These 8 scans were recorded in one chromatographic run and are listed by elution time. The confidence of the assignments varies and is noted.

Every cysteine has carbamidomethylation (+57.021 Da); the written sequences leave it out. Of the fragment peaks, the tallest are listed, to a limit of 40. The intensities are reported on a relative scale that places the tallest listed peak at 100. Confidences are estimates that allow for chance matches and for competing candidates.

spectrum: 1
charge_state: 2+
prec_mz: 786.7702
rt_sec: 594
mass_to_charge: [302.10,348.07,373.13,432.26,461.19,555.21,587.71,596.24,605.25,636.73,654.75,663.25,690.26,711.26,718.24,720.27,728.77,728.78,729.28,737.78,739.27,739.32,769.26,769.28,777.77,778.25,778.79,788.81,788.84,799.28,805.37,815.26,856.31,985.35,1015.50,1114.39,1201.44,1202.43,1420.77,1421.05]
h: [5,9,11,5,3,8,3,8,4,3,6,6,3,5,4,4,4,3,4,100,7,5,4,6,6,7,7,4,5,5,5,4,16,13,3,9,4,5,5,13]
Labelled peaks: 432.26 y3; 805.37 y6; 587.71 y9 2+; 596.24 y10-H3PO4 2+; 636.73 y10-NH3 2+; 737.78 parent-H3PO4 2+; 777.77 parent-H2O 2+; 778.25 parent-NH3 2+
Call: (-17.03)-QGDDS(+79.97)SDEEDKER 0.50 or (-17.03)-QGDDSS(+79.97)DEEDKER 0.40
Taxon: Homo sapiens | Precursor neutral mass: 1571.526 Da

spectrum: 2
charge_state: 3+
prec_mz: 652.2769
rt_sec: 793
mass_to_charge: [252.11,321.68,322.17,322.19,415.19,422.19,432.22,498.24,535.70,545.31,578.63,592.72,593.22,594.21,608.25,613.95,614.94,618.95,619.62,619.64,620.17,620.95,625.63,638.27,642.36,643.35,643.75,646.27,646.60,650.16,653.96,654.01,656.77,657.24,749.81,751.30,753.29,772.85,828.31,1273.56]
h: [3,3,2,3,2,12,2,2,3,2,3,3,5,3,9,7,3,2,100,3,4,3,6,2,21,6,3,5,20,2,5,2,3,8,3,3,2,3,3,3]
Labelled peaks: 432.22 y3; 545.31 y4; 642.36 y5; 321.68 y5 2+; 1273.56 y11; 772.85 y13 2+; 535.70 b9 2+; 592.72 b10 2+; 657.24 b11 2+; 415.19 y3-NH3; 751.30 b6-H2O; 422.19 b8-H3PO4 2+; 608.25 b11-H3PO4 2+; 656.77 b12-H3PO4 2+; 753.29 b13-H2O 2+; 619.62 parent-H3PO4 3+; 646.27 parent-H2O 3+; 646.60 parent-NH3 3+
Call: SRS(+79.97)RDSGDENEPIQER 0.50 or S(+79.97)RSRDSGDENEPIQER 0.40 or SRSRDS(+79.97)GDENEPIQER 0.05
Taxon: Homo sapiens | Precursor neutral mass: 1953.809 Da

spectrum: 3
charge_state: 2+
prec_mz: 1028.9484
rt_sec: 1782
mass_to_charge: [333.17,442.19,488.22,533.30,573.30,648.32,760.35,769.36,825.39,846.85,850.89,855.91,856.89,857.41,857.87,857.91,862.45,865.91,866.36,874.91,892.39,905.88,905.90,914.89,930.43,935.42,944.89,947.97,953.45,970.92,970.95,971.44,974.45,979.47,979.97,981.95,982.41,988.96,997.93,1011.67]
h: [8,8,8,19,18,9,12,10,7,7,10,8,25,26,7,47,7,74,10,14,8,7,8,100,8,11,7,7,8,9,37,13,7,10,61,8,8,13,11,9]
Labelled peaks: 533.30 y5; 648.32 y6; 862.45 y8; 866.36 y15 2+; 914.89 y16 2+; 865.91 y16-H3PO4 2+; 905.88 y16-H2O 2+
Call: VEPPHSS(+79.97)HEDLTDGLSTR 0.50 or VEPPHS(+79.97)SHEDLTDGLSTR 0.35
Taxon: Homo sapiens | Precursor neutral mass: 2055.882 Da

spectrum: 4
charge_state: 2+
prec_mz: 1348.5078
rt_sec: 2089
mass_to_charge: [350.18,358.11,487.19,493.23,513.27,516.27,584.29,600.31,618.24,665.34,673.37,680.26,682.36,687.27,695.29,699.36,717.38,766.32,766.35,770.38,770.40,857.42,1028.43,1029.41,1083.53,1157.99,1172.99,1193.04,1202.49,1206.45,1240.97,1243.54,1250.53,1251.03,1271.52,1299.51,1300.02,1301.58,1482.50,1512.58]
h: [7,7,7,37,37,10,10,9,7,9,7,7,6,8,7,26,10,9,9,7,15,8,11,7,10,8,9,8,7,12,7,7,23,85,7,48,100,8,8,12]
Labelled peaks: 493.23 y5; 695.29 y7; 766.32 y8; 1028.43 y10; 1482.50 y14; 717.38 b7; 1512.58 y16-H3PO4; 1206.45 y24-H3PO4 2+; 513.27 b5-H2O; 600.31 b6-H2O; 699.36 b7-H2O; 770.40 b8-H2O; 857.42 b9-H3PO4; 1299.51 parent-H3PO4 2+; 1300.02 parent-H3PO4 2+ 13C
Call: SVSKESVAS(+79.97)MGADS(+79.97)GDDFASDGSSSR 0.40 or S(+79.97)VSKESVASMGADS(+79.97)GDDFASDGSSSR 0.20 or SVS(+79.97)KESVASMGADS(+79.97)GDDFASDGSSSR 0.15 or SVSKES(+79.97)VASMGADS(+79.97)GDDFASDGSSSR 0.10
Taxon: Homo sapiens | Precursor neutral mass: 2695.001 Da

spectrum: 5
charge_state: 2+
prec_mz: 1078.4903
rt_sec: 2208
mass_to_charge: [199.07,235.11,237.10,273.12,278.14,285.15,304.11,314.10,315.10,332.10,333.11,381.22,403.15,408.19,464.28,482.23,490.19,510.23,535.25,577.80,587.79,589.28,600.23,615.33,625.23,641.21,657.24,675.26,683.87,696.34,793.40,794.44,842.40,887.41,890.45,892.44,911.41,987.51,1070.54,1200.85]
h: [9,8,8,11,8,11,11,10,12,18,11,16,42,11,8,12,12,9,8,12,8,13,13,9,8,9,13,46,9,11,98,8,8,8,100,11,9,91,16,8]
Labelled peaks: 381.22 y3; 696.34 y6; 793.40 y7; 890.45 y8; 987.51 y9; 332.10 b3; 403.15 b4; 675.26 b7; 887.41 b9; 1070.54 y10-H3PO4; 199.07 b2-H2O; 314.10 b3-H2O; 600.23 b6-H2O; 657.24 b7-H2O; 304.11 a3; 273.12 int(SQG); 285.15 int(QGV); 510.23 int(PPPSM)
Call: (+42.01)-SSDASQGVITT(+79.97)PPPPSMPHK 0.95
Taxon: Homo sapiens | Precursor neutral mass: 2154.966 Da | Order not shown by the fragments: S1-D3, S5-G7, V8-I9, T10-T11, P15-M17, P18-K20

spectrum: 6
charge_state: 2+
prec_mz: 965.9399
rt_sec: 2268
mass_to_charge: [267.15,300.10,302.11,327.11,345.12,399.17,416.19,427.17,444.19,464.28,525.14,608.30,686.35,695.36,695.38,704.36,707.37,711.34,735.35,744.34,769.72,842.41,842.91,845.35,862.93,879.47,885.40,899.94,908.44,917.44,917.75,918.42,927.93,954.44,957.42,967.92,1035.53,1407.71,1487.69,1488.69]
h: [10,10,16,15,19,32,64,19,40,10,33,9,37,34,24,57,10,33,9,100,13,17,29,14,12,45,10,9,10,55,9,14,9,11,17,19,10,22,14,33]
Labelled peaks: 695.38 y7; 879.47 y9; 1487.69 y15; 744.34 y15 2+; 842.41 y17 2+; 345.12 b3; 444.19 b4; 711.34 b7; 885.40 b9; 1035.53 y11-H3PO4; 695.36 y15-H3PO4 2+; 735.35 y15-H2O 2+; 327.11 b3-H2O; 954.44 b10-H3PO4; 416.19 a4; 957.42 parent-NH3 2+; 464.28 int(PVPGL); 842.91 y17 2+ 13C
Call: CSPVPGLSSS(+79.97)PSGSPLHGK 0.85 or anything else 0.15
Taxon: Homo sapiens | Precursor neutral mass: 1929.865 Da | Order not shown by the fragments: C1-S2, P5-L7, P11-S12, G13-K19

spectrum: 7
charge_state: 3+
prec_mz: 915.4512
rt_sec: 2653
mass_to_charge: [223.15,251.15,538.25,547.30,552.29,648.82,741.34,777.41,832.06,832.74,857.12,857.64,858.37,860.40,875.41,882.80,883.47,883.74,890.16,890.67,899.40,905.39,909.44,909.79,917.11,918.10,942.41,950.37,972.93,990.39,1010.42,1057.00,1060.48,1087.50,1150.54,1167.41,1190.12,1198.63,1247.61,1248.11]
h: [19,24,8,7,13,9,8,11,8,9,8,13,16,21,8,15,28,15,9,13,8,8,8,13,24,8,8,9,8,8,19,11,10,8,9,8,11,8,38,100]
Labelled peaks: 777.41 y6; 1247.61 y23 2+; 251.15 b2; 1198.63 y10-H2O; 223.15 a2; 882.80 parent-H3PO4 3+; 909.44 parent-H2O 3+; 909.79 parent-NH3 3+; 1248.11 y23 2+ 13C
Call: HIPTALPVS(+79.97)GTLSSSNPDLLQSHHR 0.15 or HIPTALPVSGTLSSS(+79.97)NPDLLQSHHR 0.15 or HIPTALPVSGTLSS(+79.97)SNPDLLQSHHR 0.10 or HIPTALPVSGTLS(+79.97)SSNPDLLQSHHR 0.10 or anything else 0.50
Precursor neutral mass: 2743.332 Da

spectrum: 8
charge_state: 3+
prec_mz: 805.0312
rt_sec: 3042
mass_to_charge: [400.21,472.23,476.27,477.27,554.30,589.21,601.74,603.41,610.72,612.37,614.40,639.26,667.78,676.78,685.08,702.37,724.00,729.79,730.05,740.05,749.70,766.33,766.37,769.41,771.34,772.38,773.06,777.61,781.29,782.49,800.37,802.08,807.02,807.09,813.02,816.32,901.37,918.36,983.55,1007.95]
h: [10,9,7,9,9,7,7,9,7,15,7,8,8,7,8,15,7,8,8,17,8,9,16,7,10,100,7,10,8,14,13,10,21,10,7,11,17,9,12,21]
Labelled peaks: 612.37 y5; 782.49 y7; 724.00 y18 3+; 400.21 b3; 816.32 b13 2+; 901.37 b15 2+; 772.38 parent-H3PO4 3+
Call: GWRPS(+79.97)SREDS(+79.97)LEAGLPLQVR 0.20 or GWRPSS(+79.97)REDS(+79.97)LEAGLPLQVR 0.20 or GWRPS(+79.97)S(+79.97)REDSLEAGLPLQVR 0.20 or anything else 0.40
Precursor neutral mass: 2412.072 Da

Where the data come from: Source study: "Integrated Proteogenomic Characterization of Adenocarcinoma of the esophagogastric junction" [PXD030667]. Organism(s): Homo sapiens. Digested with trypsin. Note that the instrument was autoflex.